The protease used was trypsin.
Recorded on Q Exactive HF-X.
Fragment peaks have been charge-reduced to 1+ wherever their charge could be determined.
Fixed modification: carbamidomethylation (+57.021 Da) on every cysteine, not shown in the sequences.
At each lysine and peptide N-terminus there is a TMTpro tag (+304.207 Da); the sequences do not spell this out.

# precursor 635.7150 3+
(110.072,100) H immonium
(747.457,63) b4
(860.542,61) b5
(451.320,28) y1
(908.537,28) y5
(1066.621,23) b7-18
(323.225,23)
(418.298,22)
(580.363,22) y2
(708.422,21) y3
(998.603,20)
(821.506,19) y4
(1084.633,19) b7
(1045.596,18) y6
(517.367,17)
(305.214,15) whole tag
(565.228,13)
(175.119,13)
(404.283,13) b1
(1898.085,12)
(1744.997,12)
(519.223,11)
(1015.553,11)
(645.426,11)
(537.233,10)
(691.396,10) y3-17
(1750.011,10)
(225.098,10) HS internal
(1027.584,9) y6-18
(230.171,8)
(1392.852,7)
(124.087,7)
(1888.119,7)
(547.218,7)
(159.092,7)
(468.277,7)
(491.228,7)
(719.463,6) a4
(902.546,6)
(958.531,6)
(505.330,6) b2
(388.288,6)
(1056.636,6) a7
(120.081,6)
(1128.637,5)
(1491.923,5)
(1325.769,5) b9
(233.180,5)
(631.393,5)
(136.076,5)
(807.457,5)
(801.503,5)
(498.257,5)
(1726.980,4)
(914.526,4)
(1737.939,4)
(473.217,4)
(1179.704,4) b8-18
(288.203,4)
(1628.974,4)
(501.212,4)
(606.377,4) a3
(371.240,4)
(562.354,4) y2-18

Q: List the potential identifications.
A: VTEILHSLQEK - secure, 99%

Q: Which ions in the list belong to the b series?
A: b1, b2, b4, b5, b7 and b9.

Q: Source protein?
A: Alpha-2-macroglobulin (LOC103057914, A0A9F5J5F3), residues 1150 to 1160.